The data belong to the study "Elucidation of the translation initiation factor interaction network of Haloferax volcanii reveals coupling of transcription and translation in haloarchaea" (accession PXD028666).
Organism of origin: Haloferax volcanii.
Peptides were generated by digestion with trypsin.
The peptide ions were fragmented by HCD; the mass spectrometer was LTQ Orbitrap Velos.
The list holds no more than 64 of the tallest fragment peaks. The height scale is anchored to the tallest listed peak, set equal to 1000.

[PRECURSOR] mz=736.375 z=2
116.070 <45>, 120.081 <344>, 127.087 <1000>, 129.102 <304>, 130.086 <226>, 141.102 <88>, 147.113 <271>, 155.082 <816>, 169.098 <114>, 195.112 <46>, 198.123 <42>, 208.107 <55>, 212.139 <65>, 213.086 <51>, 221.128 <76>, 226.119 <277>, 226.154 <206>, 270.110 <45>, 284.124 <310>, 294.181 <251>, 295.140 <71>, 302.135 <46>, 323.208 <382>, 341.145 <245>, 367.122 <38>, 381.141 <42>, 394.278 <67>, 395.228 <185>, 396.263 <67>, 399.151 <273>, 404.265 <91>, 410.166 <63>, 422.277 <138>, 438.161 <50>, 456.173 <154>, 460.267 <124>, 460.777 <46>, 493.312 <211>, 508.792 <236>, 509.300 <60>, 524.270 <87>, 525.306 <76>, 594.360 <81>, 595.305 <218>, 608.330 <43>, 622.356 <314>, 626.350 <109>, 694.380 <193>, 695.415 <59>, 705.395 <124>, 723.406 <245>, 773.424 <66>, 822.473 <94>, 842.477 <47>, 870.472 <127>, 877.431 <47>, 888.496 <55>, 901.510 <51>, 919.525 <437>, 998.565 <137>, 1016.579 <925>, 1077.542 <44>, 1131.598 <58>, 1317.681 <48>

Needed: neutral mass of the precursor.
In daltons, 1470.735, from (m/z − 1.00728) × 2.

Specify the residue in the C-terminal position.
The residue is lysine (K).

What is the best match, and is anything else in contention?
GPADDPPKVAETFK
Chance of being right: 99%

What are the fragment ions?
m/z 120.08: imm F
m/z 127.09: a2
m/z 129.10: y1-18
m/z 130.09: y1-17
m/z 141.10: int. PA-28
m/z 147.11: y1
m/z 155.08: b2
m/z 169.10: int. PA
m/z 195.11: int. PP
m/z 198.12: a3
m/z 208.11: b3-18
m/z 213.09: int. DP
m/z 226.12: b3
m/z 226.15: int. PK
m/z 284.12: int. PAD
m/z 294.18: y2
m/z 302.14: int. AET
m/z 323.21: int. PPK
m/z 341.15: b4
m/z 395.23: y3
m/z 396.26: int. PKVA
m/z 399.15: int. PADD
m/z 422.28: int. PPKV
m/z 438.16: b5-18
m/z 456.17: b5
m/z 460.27: y8^2
m/z 493.31: int. PPKVA
m/z 508.79: y9^2
m/z 524.27: y4
m/z 525.31: int. PKVAE
m/z 595.31: y5
m/z 622.36: int. PPKVAE
m/z 626.35: int. PKVAET
m/z 694.38: y6
m/z 822.47: y7
m/z 901.51: y8-18
m/z 919.53: y8
m/z 998.57: y9-18
m/z 1016.58: y9
m/z 1131.60: y10
m/z 1317.68: y12

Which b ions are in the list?
b2, b3, b4 and b5.

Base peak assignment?
Identity of m/z 127.087: a2 - the first 2 residues (GP), charge 1+, minus CO.

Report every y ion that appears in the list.
y1, y2, y3, y4, y5, y6, y7, y8, y9, y10 and y12.

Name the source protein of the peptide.
Elongation factor 1-alpha (tuf, A0A6C0USX6), residues 305 to 318 (other genes whose proteins hold it: 1).